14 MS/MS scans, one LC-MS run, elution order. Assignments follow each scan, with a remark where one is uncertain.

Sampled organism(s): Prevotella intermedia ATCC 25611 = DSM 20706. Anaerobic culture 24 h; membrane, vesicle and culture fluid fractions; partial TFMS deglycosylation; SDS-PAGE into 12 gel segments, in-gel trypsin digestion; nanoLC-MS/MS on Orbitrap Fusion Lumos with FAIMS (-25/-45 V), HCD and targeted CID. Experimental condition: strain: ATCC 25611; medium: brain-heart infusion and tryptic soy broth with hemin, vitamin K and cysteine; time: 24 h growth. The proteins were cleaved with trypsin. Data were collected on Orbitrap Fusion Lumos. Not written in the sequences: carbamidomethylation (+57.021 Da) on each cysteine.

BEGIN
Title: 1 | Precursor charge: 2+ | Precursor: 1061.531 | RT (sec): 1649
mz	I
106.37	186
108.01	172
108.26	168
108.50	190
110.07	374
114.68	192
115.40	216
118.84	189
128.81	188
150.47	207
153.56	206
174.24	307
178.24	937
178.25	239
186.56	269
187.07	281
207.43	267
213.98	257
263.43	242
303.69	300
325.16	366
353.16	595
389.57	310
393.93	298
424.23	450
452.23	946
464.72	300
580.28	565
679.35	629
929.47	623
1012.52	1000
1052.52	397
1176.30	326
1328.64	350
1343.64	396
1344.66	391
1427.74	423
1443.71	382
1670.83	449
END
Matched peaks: -
Proposed peptide: no confident match
Neutral mass: 2121.047 Da

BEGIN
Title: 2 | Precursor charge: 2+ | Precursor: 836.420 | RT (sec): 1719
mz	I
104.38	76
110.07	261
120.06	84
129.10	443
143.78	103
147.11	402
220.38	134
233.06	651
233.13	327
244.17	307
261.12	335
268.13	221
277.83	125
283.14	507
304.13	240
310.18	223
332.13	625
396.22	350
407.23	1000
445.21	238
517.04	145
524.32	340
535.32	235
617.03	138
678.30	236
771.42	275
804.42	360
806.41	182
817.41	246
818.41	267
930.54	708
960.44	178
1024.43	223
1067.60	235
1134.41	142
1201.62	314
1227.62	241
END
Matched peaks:
147.11,y1
310.18,y2
407.23,y3
535.32,y4
930.54,y8
1067.60,y9
1227.62,y10
233.06,b2
332.13,b3
445.21,b4
1024.43,b9
129.10,y1-H2O
268.13,b3-CH4SO
678.30,b6-CH4SO
960.44,b9-CH4SO
1201.62,b11-CH4SO
304.13,a3
804.42,parent-CH4SO^2
233.13,int PY-CO
261.12,int PY
283.14,int PGQ
396.22,int PGQI
524.32,int PGQIK
110.07,immonium H
Proposed peptide: (fo)-GM(ox)VLCHPGQIKPYK
Conf.: fairly high
Alternative assignments: n/a
Bond coverage: 10 of 13; Neutral mass: 1670.825 Da

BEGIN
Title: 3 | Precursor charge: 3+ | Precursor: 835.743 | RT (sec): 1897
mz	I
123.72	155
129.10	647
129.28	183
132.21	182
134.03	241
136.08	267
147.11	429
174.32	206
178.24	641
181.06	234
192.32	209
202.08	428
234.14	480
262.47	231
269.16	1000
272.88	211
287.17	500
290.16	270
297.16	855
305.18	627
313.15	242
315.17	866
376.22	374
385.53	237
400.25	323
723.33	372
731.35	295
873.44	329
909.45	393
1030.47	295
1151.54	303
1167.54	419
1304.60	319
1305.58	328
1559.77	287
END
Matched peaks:
147.11,y1
234.14,y2
305.18,y3
376.22,y4
909.45,y9
1151.54,y12
1304.60,y13
1559.77,y16
873.44,y18^2
202.08,b3
315.17,b4
129.10,y1-H2O
287.17,y3-H2O
1030.47,y21-H2O^2
297.16,b4-H2O
136.08,immonium Y
Proposed peptide: GGSIINM(ox)ASVVGVH(ox)GNAGQANYAASK
Conf.: very low
Alternative assignments: n/a
Neutral mass: 2504.207 Da

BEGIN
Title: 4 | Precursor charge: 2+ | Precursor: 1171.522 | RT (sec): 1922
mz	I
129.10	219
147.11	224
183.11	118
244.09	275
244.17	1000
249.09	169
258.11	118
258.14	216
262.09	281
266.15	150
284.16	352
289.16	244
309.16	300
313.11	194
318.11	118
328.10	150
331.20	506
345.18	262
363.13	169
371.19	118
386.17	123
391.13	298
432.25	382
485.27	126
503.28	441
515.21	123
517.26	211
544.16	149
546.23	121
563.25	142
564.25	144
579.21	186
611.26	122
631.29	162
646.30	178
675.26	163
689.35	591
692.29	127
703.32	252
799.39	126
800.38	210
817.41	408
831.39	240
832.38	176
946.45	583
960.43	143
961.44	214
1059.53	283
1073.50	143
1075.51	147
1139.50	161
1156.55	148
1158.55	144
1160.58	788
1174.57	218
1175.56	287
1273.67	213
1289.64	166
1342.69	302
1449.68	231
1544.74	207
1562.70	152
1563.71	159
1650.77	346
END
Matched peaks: -
Proposed peptide: no peptide assigned
Neutral mass: 2341.029 Da

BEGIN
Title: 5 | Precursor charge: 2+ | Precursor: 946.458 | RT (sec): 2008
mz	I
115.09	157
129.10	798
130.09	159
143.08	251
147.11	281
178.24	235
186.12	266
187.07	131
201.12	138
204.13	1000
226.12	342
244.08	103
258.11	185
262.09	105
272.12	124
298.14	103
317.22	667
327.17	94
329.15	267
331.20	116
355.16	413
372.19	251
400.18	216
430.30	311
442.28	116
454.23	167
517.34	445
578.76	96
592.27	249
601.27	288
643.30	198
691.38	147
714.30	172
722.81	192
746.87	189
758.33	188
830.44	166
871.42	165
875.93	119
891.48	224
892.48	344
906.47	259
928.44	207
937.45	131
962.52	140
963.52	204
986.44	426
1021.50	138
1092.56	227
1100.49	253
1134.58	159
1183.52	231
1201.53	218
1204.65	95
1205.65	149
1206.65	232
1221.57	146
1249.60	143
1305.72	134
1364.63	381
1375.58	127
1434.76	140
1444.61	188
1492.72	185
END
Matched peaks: -
Proposed peptide: none found
Neutral mass: 1890.901 Da

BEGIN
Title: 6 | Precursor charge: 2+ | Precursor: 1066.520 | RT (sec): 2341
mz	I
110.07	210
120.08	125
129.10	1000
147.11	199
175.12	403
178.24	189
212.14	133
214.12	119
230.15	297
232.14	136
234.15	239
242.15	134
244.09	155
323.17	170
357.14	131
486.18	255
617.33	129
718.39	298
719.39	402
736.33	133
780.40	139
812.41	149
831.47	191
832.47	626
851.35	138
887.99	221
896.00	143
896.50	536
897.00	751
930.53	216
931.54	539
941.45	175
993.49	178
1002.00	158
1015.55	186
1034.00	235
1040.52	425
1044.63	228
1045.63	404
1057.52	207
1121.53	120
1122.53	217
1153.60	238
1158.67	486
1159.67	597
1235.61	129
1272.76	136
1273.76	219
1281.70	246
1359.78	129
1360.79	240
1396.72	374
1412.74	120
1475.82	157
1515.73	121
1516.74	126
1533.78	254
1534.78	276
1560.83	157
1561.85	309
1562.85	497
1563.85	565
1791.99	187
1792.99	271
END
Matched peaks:
175.12,y1
812.41,y6
941.45,y7
1040.52,y8
1153.60,y9
1281.70,y10
1396.72,y11
357.14,b3
486.18,b4
736.33,b6
851.35,b7
1516.74,b13-NH3
1057.52,parent-H2O^2
110.07,immonium H
120.08,immonium F
Proposed peptide: (+26)-ESNELHDKLVENVNYFR
Conf.: medium
Alternative assignments: n/a
Neutral mass: 2131.025 Da

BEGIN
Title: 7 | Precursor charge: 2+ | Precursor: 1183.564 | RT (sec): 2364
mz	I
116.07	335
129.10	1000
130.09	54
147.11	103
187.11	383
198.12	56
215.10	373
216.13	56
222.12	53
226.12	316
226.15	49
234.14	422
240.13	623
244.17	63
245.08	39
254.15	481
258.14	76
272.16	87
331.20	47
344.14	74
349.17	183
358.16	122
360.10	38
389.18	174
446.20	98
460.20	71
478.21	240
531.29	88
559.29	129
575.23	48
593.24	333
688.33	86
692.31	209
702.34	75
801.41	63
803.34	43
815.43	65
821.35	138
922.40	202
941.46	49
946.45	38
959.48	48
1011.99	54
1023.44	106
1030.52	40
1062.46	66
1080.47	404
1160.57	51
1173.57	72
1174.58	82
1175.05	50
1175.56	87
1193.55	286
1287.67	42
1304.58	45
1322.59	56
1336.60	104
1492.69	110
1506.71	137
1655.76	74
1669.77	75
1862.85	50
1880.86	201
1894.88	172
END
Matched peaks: -
Proposed peptide: no reliable match
Neutral mass: 2365.113 Da

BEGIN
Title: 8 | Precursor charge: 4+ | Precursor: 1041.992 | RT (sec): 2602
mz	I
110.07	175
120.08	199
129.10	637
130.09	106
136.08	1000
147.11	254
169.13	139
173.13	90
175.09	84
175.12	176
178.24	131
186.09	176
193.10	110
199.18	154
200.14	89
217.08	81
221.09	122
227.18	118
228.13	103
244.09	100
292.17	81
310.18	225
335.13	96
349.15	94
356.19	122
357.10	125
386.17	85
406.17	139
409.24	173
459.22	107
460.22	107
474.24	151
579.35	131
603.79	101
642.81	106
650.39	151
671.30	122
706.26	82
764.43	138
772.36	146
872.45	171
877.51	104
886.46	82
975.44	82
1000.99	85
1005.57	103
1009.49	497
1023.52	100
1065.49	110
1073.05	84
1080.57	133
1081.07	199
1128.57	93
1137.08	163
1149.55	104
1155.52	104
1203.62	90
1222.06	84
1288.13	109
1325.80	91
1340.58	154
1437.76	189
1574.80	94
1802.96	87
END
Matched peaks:
147.11,y1
310.18,y2
409.24,y3
579.35,y5
650.39,y6
764.43,y7
877.51,y8
1005.57,y9
1437.76,y13
1574.80,y14
1081.07,y19^2
1288.13,y23^2
459.22,b4
772.36,b8
1155.52,b11
1340.58,b13
129.10,y1-H2O
130.09,y1-NH3
292.17,y2-H2O
1023.52,y18-H2O^2
186.09,int GAG
244.09,int DGA
335.13,int GYN
349.15,int GQY
356.19,int QLN
406.17,int GQYG
474.24,int PVYN
110.07,immonium H
136.08,immonium Y
Proposed peptide: TKNDGAGQYGYNAYSNGDQPVYNIHN(deam)SMVQLNAGIVYK
Conf.: medium
Alternative assignments: TKNDGAGQYGYNAYSN(deam)GDQPVYNIHNSMVQLNAGIVYK - very low
Neutral mass: 4163.939 Da

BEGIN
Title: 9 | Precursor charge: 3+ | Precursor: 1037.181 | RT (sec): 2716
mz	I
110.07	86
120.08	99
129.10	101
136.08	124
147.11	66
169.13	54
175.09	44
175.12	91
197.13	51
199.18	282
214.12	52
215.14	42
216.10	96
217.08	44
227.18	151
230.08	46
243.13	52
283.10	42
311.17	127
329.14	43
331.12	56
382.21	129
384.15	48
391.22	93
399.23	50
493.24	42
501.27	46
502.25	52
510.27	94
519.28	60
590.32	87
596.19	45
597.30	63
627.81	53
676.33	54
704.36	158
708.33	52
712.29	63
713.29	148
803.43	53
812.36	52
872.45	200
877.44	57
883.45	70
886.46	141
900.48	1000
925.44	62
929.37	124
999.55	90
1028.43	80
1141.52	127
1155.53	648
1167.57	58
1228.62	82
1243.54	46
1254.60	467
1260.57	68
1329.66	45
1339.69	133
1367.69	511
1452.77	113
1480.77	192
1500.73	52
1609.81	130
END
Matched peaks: -
Proposed peptide: no reliable match
Neutral mass: 3108.521 Da

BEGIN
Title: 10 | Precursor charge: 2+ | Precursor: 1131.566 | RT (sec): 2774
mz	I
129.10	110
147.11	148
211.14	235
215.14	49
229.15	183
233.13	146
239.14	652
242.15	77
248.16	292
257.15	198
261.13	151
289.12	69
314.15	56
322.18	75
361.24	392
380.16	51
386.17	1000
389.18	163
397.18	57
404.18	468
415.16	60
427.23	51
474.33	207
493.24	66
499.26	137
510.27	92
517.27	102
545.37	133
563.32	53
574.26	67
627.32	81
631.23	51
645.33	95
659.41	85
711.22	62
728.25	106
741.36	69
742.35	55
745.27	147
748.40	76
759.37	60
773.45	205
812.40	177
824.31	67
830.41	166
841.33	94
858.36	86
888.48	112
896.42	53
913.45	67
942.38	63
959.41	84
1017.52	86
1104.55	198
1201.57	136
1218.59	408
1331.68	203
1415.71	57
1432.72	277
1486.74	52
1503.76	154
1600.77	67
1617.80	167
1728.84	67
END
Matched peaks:
147.11,y1
248.16,y2
361.24,y3
474.33,y4
545.37,y5
659.41,y6
773.45,y7
888.48,y8
1017.52,y9
1104.55,y10
1218.59,y11
1331.68,y12
1432.72,y13
1503.76,y14
1617.80,y15
257.15,b2
404.18,b3
517.27,b4
645.33,b5
759.37,b6
830.41,b7
129.10,y1-H2O
1201.57,y11-NH3
1415.71,y13-NH3
1486.74,y14-NH3
1600.77,y15-NH3
1728.84,y16-NH3
239.14,b2-H2O
386.17,b3-H2O
499.26,b4-H2O
627.32,b5-H2O
741.36,b6-H2O
742.35,b6-NH3
812.40,b7-H2O
913.45,b8-H2O
229.15,a2
215.14,int TI
233.13,int LM(ox)-CO
242.15,int LQ
261.13,int LM(ox)
314.15,int QNA
389.18,int M(ox)LQ
415.16,int DNNA
427.23,int LQNA
Proposed peptide: (ac)-TLM(ox)LQNATINSEDNNAILTK
Conf.: low
Alternative assignments: n/a
Neutral mass: 2261.117 Da

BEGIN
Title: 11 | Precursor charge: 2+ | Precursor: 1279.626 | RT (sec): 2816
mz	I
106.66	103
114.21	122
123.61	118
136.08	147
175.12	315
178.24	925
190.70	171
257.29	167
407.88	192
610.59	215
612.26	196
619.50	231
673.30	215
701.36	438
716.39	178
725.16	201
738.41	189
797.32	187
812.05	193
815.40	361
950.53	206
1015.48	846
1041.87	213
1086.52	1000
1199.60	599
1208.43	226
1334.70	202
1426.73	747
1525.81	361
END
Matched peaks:
175.12,y1
701.36,y6
815.40,y7
1015.48,y9
1086.52,y10
1199.60,y11
1426.73,y13
1525.81,y14
612.26,b7-NH3
Proposed peptide: VETNGGAFEQVNLLAGE(me)NPNESVR
Conf.: low
Alternative assignments: n/a
Neutral mass: 2557.237 Da

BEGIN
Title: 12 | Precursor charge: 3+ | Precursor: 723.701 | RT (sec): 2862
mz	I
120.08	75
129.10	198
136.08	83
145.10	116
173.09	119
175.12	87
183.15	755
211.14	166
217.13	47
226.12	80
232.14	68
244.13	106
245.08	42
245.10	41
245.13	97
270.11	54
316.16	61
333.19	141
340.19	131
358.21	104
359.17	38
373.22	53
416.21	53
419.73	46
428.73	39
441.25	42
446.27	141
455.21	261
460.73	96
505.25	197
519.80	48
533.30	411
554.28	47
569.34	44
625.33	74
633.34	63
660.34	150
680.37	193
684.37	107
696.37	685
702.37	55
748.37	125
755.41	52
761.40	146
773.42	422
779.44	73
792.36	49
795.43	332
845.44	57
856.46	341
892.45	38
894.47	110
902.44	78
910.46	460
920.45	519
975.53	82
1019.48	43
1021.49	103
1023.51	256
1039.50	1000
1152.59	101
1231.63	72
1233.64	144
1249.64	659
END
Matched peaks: -
Proposed peptide: unknown
Neutral mass: 2168.081 Da

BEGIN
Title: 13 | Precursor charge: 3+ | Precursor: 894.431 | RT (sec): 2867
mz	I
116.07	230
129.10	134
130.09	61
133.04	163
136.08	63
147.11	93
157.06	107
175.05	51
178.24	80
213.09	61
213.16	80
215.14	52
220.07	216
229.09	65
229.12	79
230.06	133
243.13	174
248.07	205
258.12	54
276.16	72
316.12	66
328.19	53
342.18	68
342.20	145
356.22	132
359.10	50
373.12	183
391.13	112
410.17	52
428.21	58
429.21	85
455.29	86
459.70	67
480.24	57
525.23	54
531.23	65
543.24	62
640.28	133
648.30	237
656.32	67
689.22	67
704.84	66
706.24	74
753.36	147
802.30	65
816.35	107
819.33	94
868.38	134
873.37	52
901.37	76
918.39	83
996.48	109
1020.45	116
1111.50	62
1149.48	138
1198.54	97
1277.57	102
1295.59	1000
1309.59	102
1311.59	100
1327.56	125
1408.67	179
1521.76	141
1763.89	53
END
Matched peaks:
147.11,y1
276.16,y2
480.24,y4
640.28,y5
753.36,y6
868.38,y7
996.48,y8
1111.50,y9
1198.54,y10
1295.59,y11
648.30,y11^2
1408.67,y12
704.84,y12^2
1521.76,y13
1763.89,y15
248.07,b2
391.13,b3
706.24,b6
819.33,b7
918.39,b8
129.10,y1-H2O
130.09,y1-NH3
1277.57,y11-H2O
230.06,b2-H2O
373.12,b3-H2O
689.22,b6-NH3
802.30,b7-NH3
901.37,b8-NH3
133.04,a1
220.07,a2
213.16,int IV
215.14,int VE(me)-CO
229.09,int NN
229.12,int DL
243.13,int VE(me)
316.12,int SNN
342.18,int NNI
342.20,int VE(me)V
356.22,int IVE(me)
428.21,int PSDK
429.21,int SNNI
455.29,int IVE(me)V
543.24,int PSDKD
656.32,int PSDKDL
Proposed peptide: CSE(me)SNNIVE(me)VIIPSDKDLCGFEK
Conf.: fairly high
Alternative assignments: n/a
Bond coverage: 17 of 22; Neutral mass: 2680.271 Da

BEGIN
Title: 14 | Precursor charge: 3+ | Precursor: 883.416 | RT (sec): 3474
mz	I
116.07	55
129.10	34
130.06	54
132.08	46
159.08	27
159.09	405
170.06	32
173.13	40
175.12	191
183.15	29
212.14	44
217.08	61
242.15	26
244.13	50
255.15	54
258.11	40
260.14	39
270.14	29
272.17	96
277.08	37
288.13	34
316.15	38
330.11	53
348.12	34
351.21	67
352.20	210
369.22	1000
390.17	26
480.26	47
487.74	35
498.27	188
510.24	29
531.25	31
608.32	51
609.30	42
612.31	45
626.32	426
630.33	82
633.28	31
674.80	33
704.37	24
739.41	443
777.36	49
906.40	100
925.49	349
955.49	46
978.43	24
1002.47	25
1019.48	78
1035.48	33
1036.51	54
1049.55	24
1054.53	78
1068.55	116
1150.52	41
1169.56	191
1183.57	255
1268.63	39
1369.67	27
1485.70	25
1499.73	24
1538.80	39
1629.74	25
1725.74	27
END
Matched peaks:
175.12,y1
272.17,y2
369.22,y3
498.27,y4
626.32,y5
739.41,y6
925.49,y7
1054.53,y8
1169.56,y9
1268.63,y10
1369.67,y11
288.13,b2
531.25,b4
630.33,b5
777.36,b6
906.40,b7
1019.48,b8
510.24,b8^2
1150.52,b9
255.15,y2-NH3
351.21,y3-H2O
352.20,y3-NH3
480.26,y4-H2O
608.32,y5-H2O
609.30,y5-NH3
1036.51,y8-H2O
612.31,b5-H2O
955.49,b8-CH4SO
1002.47,b8-NH3
260.14,a2
217.08,int TD
242.15,int IQ
244.13,int DK
258.11,int QE
277.08,int M(ox)E
316.15,int TVD
390.17,int M(ox)EL
159.09,immonium W
Proposed peptide: WTDKVM(ox)ELMD(me)TVDEWIQEPPR
Conf.: medium
Alternative assignments: n/a
Neutral mass: 2647.226 Da